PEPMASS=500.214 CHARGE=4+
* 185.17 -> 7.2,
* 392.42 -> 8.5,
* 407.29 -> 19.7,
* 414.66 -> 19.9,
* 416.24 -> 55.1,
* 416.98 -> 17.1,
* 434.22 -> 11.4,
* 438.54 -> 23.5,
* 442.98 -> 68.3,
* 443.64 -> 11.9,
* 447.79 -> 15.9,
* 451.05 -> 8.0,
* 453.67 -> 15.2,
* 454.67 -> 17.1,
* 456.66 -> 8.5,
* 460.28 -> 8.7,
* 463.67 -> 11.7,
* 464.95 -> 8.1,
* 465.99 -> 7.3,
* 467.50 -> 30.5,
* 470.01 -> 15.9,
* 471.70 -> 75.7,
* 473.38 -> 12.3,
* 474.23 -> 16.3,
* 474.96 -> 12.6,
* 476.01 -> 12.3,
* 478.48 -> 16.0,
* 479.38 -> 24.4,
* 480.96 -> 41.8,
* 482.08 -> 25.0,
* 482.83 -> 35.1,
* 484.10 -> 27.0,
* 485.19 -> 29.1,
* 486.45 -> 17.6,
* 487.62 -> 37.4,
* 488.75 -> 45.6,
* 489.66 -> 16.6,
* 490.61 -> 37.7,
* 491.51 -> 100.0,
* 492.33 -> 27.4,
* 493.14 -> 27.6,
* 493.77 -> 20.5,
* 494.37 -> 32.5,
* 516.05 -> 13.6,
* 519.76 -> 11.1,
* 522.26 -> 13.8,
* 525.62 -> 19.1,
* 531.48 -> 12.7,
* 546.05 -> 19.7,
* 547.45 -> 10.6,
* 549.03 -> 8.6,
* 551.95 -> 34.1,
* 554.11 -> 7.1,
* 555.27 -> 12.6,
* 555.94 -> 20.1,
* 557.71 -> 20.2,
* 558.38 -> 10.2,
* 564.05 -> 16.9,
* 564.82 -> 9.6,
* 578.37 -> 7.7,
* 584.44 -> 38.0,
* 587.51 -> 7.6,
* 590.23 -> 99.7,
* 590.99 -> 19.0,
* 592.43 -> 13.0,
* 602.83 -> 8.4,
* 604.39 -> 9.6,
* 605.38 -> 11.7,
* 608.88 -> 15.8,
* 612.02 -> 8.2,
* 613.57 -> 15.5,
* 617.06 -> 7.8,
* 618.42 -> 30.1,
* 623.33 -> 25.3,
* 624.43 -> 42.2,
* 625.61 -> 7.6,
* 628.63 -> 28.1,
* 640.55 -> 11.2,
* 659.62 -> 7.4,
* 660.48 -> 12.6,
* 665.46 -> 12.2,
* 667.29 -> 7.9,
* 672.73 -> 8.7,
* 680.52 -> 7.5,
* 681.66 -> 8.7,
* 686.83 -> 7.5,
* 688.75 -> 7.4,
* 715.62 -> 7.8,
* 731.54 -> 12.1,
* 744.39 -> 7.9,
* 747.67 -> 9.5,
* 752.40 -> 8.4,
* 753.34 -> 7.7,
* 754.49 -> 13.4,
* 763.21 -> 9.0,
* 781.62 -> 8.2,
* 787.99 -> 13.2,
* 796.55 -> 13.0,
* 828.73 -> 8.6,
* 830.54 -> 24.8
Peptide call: DDDKYDHDKDQESPYK (prob. 99%)
Mods: none; Elemental formula: C84H120N22O35; Theoretical neutral mass: 1996.8286 Da; Bonds covered: 8 of 15; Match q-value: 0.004; Species: Selaginella moellendorffii; Neutral mass: 1996.827 Da
Annotated peaks:
y3+	407.29
y4+	494.37
y5+	623.33
y9++	555.27
y10+++	416.24
y13+++	551.95
y14+++	590.23
b4+	474.23
b6+	752.40
b13++	796.55

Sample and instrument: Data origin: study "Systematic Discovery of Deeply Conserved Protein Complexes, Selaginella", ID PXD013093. Sampled organism(s): Selaginella moellendorffii. Conditions of this sample: run type: fraction series; material: green tissue; extract: native protein extract, size exclusion chromatography; fraction: SEC fraction 20. Digestion enzyme: trypsin. Measurements were performed with Orbitrap Fusion Lumos as the instrument. Fragment masses are of low resolution, good to about 0.5 m/z.